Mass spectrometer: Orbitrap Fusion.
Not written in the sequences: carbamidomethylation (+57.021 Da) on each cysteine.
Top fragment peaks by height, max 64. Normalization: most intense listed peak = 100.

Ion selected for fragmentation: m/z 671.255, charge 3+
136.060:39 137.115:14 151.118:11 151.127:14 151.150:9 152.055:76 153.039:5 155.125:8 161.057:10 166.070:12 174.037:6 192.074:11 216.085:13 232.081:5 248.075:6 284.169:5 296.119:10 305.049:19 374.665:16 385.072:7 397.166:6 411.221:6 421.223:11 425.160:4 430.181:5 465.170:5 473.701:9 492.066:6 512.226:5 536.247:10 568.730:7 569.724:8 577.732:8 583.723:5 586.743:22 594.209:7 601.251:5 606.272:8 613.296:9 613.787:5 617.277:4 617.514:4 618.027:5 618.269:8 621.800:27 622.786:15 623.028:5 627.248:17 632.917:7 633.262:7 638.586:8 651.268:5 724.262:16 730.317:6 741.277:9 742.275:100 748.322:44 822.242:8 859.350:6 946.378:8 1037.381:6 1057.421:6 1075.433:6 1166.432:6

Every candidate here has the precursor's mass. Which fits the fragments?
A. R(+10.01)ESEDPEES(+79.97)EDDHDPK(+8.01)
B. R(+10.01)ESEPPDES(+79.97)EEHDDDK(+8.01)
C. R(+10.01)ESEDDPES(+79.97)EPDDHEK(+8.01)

C, which is R(+10.01)ESEDDPES(+79.97)EPDDHEK(+8.01). Counting the matched b and y ions gives 3 for A, 2 for B and 10 for C.

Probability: 99%
Explained peaks:
155.13	y1 +K(+8.01)
284.17	y2 +E
421.22	y3 +H
536.25	y4 +D
651.27	y5 +D
748.32	y6 +P
374.67	y6²⁺
512.23	b4
627.25	b5 +D
742.28	b6 +D
137.12	y1-H2O
633.26	y5-H2O
730.32	y6-H2O
859.35	y7-H2O
430.18	y7-H2O²⁺
946.38	y8-H3PO4
473.70	y8-H3PO4²⁺
1075.43	y9-H3PO4
586.74	y10-H3PO4²⁺
724.26	b6-H2O
1037.38	b9-H3PO4
1166.43	b10-H3PO4
583.72	b10-H3PO4²⁺
638.59	prec-H3PO4³⁺
465.17	int(PDDH)
594.21	int(PDDHE)